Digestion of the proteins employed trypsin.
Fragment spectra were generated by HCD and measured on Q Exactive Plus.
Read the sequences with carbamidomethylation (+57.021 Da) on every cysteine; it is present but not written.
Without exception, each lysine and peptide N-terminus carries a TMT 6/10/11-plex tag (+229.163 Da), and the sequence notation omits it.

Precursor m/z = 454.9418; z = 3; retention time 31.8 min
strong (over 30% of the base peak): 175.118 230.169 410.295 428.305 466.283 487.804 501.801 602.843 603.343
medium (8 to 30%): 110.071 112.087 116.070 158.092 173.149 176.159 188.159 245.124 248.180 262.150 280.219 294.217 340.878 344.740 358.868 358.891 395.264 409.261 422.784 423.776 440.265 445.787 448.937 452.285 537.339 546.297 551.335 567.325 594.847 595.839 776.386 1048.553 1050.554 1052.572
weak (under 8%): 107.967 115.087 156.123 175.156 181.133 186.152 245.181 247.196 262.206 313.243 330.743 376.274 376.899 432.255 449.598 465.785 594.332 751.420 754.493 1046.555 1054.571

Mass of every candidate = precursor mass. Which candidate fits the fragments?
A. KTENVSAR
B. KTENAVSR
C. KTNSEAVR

B (KTENAVSR). How many b and y ions does each candidate match? 9 for A, 12 for B and 5 for C.

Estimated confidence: very high, 99%
Annotation: 175.118 y1; 262.150 y2; 432.255 y4; 546.297 y5; 776.386 y7; 294.217 b1²⁺; 344.740 b2²⁺; 409.261 b3²⁺; 466.283 b4²⁺; 501.801 b5²⁺; 551.335 b6²⁺; 594.847 b7²⁺; 158.092 y1-NH3; 245.124 y2-NH3; 448.937 precursor-H2O³⁺; 112.087 R-NH3 immonium; 230.169 intact tag